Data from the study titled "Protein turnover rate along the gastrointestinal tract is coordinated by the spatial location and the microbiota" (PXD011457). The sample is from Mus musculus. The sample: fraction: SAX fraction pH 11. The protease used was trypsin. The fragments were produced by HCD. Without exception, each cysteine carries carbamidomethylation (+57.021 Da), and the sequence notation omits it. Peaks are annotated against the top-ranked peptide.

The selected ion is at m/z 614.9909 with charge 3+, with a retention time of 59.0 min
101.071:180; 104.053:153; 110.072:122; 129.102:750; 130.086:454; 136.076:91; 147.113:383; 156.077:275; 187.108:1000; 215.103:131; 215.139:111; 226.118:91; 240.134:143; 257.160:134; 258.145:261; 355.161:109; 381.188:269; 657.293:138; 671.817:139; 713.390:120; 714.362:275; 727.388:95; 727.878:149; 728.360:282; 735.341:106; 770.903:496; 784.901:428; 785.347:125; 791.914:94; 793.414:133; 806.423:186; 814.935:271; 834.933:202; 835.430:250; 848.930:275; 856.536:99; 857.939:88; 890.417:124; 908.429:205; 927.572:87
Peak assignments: 147.113 = y1, 856.536 = y8, 927.572 = y9, 814.935 = y15^2+, 215.103 = b2, 657.293 = b6, 785.347 = b7, 671.817 = b13^2+, 728.360 = b14^2+, 784.901 = b15^2+, 848.930 = b16^2+, 129.102 = y1-H2O, 130.086 = y1-NH3, 257.160 = y2-H2O, 258.145 = y2-NH3, 806.423 = y15-NH3^2+, 187.108 = a2, 101.071 = imm Q, 104.053 = imm M
Possible peptides:
1. DVGNRDQMAAARGILQK [99%]
Mods: none
Molecular formula: C75H131N27O25S
Error: -1.2 ppm
Matched intensity: 61%
Bond coverage: 9 of 16
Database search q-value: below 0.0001
Protein: Catenin alpha-1 (Ctnna1, P26231)
Protein positions: 200-216
Species: Mus musculus
Observed mass: 1841.951 Da